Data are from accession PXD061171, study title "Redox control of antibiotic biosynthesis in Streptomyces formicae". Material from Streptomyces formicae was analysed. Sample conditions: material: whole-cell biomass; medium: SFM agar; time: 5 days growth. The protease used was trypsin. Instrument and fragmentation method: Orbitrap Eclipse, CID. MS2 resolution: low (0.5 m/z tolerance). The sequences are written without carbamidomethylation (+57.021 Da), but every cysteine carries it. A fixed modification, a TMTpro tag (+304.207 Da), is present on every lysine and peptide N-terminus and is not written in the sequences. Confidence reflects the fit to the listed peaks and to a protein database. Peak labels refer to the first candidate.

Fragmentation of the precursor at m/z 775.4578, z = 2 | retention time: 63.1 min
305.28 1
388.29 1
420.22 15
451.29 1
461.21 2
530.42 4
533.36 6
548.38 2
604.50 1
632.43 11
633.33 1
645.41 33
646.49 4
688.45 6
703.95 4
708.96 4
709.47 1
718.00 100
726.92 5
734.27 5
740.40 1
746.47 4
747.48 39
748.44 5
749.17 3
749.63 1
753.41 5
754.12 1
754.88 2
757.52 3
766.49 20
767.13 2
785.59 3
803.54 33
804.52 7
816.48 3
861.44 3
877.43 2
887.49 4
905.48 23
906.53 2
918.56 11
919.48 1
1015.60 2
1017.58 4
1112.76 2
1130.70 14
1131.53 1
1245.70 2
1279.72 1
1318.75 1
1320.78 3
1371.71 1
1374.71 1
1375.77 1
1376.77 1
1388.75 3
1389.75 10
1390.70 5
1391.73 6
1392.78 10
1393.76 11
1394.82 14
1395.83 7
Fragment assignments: {"548.38": "y2 +KP", "645.41": "y3 +P", "746.47": "y4 +T", "803.54": "y5 +G", "918.56": "y6 +D", "1017.58": "y7 +V", "1130.70": "y8 +L", "420.22": "b1 +D", "533.36": "b2 +L", "632.43": "b3 +V", "747.48": "b4 +D", "804.52": "b5 +G", "905.48": "b6 +T", "718.00": "b8 2+ +PK", "530.42": "y2-H2O", "785.59": "y5-H2O", "887.49": "b6-H2O", "877.43": "a6", "766.49": "parent-H2O 2+", "633.33": "b3 13C", "646.49": "y3 13C", "748.44": "b4 13C", "906.53": "b6 13C", "919.48": "y6 13C", "1131.53": "y8 13C"}
Putative peptide: DLVDGTPKP
Estimated probability: 0.99
Molecular formula: C57[13C]14H118N12[15N]4O21
Calculated mass: 1548.9009 Da
Precursor error: +0.1 ppm
Backbone bonds with an ion: 8 of 8
Organism: Streptomyces formicae
Measured neutral mass: 1548.901 Da
Termini: one end was not made by the enzyme
Order not fixed by the main ion series: none